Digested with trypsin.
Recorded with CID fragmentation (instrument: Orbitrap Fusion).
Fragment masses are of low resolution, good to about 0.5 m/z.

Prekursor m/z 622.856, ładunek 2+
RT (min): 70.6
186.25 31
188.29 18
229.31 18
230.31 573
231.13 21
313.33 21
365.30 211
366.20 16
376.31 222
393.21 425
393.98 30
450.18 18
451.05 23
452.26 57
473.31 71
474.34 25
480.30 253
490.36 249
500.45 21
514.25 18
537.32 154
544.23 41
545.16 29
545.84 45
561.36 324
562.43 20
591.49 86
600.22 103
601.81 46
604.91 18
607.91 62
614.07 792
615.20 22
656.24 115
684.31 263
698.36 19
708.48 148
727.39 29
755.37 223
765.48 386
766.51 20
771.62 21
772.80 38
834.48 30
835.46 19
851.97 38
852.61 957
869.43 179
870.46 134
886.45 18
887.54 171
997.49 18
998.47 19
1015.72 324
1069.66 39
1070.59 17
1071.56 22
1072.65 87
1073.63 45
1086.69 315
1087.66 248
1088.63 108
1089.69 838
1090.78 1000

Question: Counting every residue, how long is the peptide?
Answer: A total of 7 residues.

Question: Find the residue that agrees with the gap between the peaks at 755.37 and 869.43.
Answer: The two peaks differ by 114.06; this matches asparagine (N), residue mass 114.04.

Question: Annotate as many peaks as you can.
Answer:
  376.31 y1
  490.36 y2
  561.36 y3
  708.48 y4
  765.48 y5
  852.61 y6
  393.21 b1
  480.30 b2
  537.32 b3
  684.31 b4
  755.37 b5
  869.43 b6
  473.31 y2-17
  834.48 y6-18
  365.30 a1
  452.26 a2
  727.39 a5
  614.07 p-18^2+
  474.34 y2-17 isotope
  562.43 y3 isotope
  766.51 y5 isotope

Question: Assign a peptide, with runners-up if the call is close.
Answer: (tmt)-YSGFANK(tmt)
Conf.: high, 99%

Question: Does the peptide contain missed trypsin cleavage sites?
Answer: None.

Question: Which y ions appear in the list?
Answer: y1, y2, y3, y4, y5 and y6.